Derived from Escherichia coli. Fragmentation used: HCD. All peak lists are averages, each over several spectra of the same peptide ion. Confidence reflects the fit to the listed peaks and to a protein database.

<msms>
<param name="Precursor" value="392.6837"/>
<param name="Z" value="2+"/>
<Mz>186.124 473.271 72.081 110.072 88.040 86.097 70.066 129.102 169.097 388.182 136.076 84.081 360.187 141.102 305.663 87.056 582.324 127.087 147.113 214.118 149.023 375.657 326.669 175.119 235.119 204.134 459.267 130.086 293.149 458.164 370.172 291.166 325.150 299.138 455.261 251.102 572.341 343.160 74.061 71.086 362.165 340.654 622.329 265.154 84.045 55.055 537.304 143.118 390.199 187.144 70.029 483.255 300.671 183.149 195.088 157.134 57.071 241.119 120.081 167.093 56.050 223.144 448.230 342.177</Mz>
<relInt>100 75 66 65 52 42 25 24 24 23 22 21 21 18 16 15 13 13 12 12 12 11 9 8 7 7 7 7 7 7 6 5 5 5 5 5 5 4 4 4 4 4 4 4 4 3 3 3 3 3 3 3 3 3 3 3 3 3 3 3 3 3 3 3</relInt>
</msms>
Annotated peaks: 147.11 y1 +K, 204.13 y2 +G, 291.17 y3 +S, 458.16 y4 +S[Phospho], 214.12 b2 +NV, 129.10 y1-18, 130.09 y1-17, 360.19 y4-98, 473.27 y5-98, 572.34 y6-98, 483.26 b5-98, 87.06 a1, 186.12 a2, 72.08 Imm-V, 84.08 Imm-K-17, 86.10 Imm-L/I
Sequences that fit: {"NVLS[Phospho]SGK": "confident, 98%"}
PTMs: phosphorylation on S4; Monoisotopic mass: 783.3528 Da; From protein: Large ribosomal subunit protein uL24 (rplX, P60624); Protein positions: 27-33